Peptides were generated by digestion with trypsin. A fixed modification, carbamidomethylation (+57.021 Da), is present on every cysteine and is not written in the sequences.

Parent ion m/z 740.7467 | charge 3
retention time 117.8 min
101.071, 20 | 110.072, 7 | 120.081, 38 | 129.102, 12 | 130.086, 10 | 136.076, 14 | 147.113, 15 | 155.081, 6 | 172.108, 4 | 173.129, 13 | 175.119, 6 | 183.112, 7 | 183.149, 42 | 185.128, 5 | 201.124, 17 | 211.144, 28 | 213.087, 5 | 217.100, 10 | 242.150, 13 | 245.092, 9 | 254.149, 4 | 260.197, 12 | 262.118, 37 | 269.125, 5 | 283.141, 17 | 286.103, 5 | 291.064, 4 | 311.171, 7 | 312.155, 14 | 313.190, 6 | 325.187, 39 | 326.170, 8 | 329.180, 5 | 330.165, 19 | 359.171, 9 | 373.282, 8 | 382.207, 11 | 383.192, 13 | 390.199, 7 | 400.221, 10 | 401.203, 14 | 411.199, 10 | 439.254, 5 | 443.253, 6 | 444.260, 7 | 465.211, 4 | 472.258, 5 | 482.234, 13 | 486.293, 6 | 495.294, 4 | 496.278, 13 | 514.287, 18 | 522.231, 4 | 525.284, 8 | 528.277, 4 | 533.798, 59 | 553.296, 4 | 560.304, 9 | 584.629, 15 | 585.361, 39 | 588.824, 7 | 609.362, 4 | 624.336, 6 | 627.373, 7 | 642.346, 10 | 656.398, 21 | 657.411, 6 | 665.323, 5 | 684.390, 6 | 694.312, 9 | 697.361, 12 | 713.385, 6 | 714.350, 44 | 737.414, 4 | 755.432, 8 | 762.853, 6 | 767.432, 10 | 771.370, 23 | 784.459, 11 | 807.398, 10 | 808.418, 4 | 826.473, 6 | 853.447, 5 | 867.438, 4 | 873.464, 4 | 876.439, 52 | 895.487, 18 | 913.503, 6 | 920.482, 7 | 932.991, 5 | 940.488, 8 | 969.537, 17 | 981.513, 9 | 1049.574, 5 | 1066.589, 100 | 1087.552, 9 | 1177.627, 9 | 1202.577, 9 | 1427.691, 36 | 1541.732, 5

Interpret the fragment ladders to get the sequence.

The uncharged mass of the precursor at m/z 740.7467 (3+) is 2219.218 Da.

y ions in order from the C-terminus, measured from water plus a proton (19.018):
y1 147.113: +128.095 = K
y2 260.197: +113.084 = L/I
y3 373.282: +113.085 = L/I
y5 585.361: +212.079 = possibly D + P (order not shown)
y6 656.398: +71.037 = A
y7 784.459: +128.061 = Q
y9 969.537: +185.078 = possibly A + N, or G + Q (order not shown)
y10 1066.589: +97.052 = P
MH+ - last y ion: 1153.64 = a gap (residues unknown)

b series, read from the N-terminus, beginning at a proton (1.007):
b2 201.124: +200.117 = possibly L/I + S, or T + V (order not shown)
b3 330.165: +129.041 = E
b4 443.253: +113.088 = L/I
b5 514.287: +71.034 = A
b6 627.373: +113.086 = L/I
b7 684.390: +57.017 = G
b8 755.432: +71.042 = A
b9 826.473: +71.041 = A
b10 913.503: +87.030 = S

Given the precursor mass, the b ion at 913.503 and the y ion at 1066.589 break bonds that are 241.14 apart: possibly L/I + Q (order not shown)

Putting the steps together: <200.117>ELALGAAS<241.14>P<185.078>QA<212.079>LLK. This is not a full sequence. Mass does not tell L from I, so L stands for either.

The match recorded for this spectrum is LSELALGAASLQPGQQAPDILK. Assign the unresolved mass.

200.117: LS, 200.116 by calculation
241.14: LQ, 241.143 by calculation
185.078: GQ, 185.080 by calculation
212.079: PD, 212.080 by calculation
Peptide mass: 2219.216 Da (calculated).

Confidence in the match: 99%
Peak labels:
mz,ion
101.07,Q immonium
129.10,y1-18
130.09,y1-17
147.11,y1
173.13,a2
183.11,b2-18
201.12,b2
242.15,int(ALG)
260.20,y2
283.14,int(QPG)
311.17,int(SLQ-18)
312.16,b3-18
313.19,int(ALGA)
326.17,int(PDI)
329.18,int(SLQ)
330.17,b3
373.28,y3
400.22,int(ASLQ)
401.20,int(SELA)
411.20,int(QPGQ)
439.25,int(PDIL)
443.25,b4
482.23,int(PGQQA)
486.29,a5
496.28,b5-18
514.29,b5
525.28,y10-17^2
533.80,y10^2
585.36,y5
588.82,y11-18^2
609.36,b6-18
627.37,b6
656.40,y6
684.39,b7
737.41,b8-18
755.43,b8
767.43,y7-17
784.46,y7
826.47,b9
895.49,b10-18
913.50,b10
969.54,y9
1066.59,y10
1177.63,y11-17
Another precursor seems to contribute: FNPLPLNPQDFSGVHGINEK, charge 3, m/z 741.71; its peaks: b2 262.12, b3 359.17, y3 390.20, b4 472.26, y5 560.30, y6 697.36, y9 940.49, y10 1087.55, y11 1202.58, b13 1427.69, y14 1541.73